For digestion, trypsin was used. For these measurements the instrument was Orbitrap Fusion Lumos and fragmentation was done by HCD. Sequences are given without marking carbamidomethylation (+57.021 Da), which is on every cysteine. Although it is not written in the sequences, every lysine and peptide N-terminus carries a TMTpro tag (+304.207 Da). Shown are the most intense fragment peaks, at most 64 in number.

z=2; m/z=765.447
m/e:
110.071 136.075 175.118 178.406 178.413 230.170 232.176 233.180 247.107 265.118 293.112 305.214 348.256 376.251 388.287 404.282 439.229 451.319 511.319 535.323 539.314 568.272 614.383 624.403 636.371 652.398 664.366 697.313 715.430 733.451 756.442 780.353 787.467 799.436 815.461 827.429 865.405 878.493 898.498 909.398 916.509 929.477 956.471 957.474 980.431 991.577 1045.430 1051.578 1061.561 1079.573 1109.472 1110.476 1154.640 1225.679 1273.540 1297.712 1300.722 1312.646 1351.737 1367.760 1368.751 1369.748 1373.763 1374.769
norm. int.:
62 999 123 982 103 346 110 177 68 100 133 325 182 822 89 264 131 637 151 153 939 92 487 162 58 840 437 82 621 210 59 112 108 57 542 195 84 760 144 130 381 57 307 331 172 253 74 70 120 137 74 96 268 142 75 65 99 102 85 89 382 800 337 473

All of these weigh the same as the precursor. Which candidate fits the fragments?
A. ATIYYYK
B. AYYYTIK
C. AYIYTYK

C
Number of matched b and y ions: 6 for A, 6 for B and 12 for C.

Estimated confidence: confident
Assigned peaks: imm Y at 136.075, int(YT-H2O) at 247.107, int(YT) at 265.118, tag ion at 305.214, a1 at 348.256, b1 at 376.251, y1 at 451.319, a2 at 511.319, b2 at 539.314, y2 at 614.383, a3 at 624.403, b3 at 652.398, y3 at 715.430, prec-H2O++ at 756.442, a4 at 787.467, b4 at 815.461, y4 at 878.493, b5-H2O at 898.498, b5 at 916.509, y5 at 991.577, a6 at 1051.578, b6-H2O at 1061.561, b6 at 1079.573, y6 at 1154.640